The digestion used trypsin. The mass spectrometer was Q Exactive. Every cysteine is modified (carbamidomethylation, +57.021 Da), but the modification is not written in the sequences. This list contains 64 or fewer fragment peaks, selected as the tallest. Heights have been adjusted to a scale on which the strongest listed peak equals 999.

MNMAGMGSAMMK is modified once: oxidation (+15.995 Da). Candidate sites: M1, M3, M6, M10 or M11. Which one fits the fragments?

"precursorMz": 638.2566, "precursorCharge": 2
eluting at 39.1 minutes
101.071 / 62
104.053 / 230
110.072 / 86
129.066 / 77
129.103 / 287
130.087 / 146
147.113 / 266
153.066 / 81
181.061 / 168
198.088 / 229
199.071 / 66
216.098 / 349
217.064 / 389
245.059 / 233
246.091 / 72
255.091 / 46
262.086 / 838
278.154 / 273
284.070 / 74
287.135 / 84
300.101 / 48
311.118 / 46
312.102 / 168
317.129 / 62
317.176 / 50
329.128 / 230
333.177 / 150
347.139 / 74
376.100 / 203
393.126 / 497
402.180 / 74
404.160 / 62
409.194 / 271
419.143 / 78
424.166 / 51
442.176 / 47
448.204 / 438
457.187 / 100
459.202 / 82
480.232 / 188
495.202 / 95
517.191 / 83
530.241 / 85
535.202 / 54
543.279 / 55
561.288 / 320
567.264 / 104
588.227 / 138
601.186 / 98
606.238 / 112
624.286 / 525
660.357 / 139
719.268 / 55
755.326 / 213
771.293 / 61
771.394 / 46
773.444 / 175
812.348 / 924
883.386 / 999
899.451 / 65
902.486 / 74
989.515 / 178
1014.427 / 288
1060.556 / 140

The position is M1, as in M(ox)NMAGMGSAMMK. For b2 at 262.086 and y10 at 1014.427, M1 gives a match and placement on M3 gives none. There is a fit between b2 at 262.086, y8 at 812.348 and y9 at 883.386 and M1, and none between b2 at 262.086, y8 at 812.348 and y9 at 883.386 and M6. The observation of b2 at 262.086, y8 at 812.348 and y9 at 883.386 is consistent with M1 and inconsistent with M10.

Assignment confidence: very high
Peak annotations: 101.071: internal AG-CO, 104.053: imm(M), 129.066: internal AG, 129.103: y1-H2O, 130.087: y1-NH3, 147.113: y1, 198.088: b2-CH4SO, 245.059: b2-NH3, 246.091: internal NM, 262.086: b2, 278.154: y2, 317.129: internal NMA, 329.128: b3-CH4SO, 347.139: internal MGSA, 376.100: b3-NH3, 393.126: b3, 409.194: y3, 457.187: b5-CH4SO, 480.232: y4, 567.264: y5, 588.227: b6-CH4SO, 624.286: y6, 755.326: y7, 812.348: y8, 883.386: y9, 1014.427: y10
Likely interfering peptide: TNASELVLDGEK, 2+, precursor 638.33. Ions: 216.098: b2, 287.135: b3, 333.177: y3, 448.204: y4, 561.288: y5, 660.357: y6, 773.444: y7, 902.486: y8, 989.515: y9, 1060.556: y10